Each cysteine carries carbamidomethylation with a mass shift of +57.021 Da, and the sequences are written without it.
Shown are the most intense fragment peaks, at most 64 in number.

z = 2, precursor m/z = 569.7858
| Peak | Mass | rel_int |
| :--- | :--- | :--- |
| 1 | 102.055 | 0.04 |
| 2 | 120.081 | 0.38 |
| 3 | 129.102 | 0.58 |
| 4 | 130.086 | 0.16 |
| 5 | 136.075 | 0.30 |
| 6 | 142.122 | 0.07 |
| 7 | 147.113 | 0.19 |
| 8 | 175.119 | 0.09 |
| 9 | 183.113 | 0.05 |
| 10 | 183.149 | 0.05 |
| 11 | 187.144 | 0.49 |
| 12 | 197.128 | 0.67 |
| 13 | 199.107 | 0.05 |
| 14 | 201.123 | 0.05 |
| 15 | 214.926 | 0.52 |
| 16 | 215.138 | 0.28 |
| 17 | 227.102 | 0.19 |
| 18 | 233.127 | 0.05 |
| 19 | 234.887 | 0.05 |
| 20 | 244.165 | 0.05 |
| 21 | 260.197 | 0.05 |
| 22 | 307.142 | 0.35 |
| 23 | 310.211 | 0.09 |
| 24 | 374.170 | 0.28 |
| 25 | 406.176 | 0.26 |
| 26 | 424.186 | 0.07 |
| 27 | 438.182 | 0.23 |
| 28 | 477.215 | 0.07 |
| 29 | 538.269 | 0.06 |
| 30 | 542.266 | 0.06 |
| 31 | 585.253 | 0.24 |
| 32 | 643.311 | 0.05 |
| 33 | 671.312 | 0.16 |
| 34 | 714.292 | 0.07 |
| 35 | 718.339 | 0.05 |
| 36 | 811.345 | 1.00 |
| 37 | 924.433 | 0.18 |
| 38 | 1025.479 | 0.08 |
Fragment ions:
102.055 → imm E
120.081 → imm F
129.102 → y1-H2O
130.086 → y1-NH3
147.113 → y1
187.144 → a2
197.128 → b2-H2O
199.107 → int(PE-CO)
215.138 → b2
227.102 → int(PE)
307.142 → y2
310.211 → b3-H2O
374.170 → int(PEF)
406.176 → y6²⁺
438.182 → y3
585.253 → y4
714.292 → y5
811.345 → y6
924.433 → y7
1025.479 → y8
Peptide candidates:
* ITLPEFMCK (prob. 99%)
Modified residues: only the fixed ones | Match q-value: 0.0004

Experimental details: This one is from Nautilia sp. PV-1. Conditions of this sample: strain: PV-1; material: cells; genome: NZ_CP026530. Digestion: trypsin. Note that the instrument was Q Exactive HF.